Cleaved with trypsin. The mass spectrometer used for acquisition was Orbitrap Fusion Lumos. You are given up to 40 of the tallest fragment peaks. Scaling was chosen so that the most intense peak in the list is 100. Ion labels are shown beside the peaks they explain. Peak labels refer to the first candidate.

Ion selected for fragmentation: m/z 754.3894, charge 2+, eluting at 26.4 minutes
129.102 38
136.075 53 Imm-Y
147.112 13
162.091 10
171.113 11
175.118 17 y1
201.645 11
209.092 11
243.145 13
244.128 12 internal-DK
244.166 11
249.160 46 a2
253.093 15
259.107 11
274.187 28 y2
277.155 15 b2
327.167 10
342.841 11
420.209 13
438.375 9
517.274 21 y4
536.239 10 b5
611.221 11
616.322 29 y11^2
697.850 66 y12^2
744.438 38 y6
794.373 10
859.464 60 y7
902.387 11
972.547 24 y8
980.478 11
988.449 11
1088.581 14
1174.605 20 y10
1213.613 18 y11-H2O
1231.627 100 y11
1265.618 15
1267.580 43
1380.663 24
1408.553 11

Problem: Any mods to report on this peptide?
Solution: No, there is none to report.

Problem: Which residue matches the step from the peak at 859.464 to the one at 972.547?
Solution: A residue mass of 113.084, that of leucine or isoleucine (L/I), matches the observed gap of 113.083.

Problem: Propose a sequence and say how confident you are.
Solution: IYGSDIDKVNEVR - confident

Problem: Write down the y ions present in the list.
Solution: y1, y2, y4, y6, y7, y8, y10, y11 and y12.

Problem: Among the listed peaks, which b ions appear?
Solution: b2 and b5.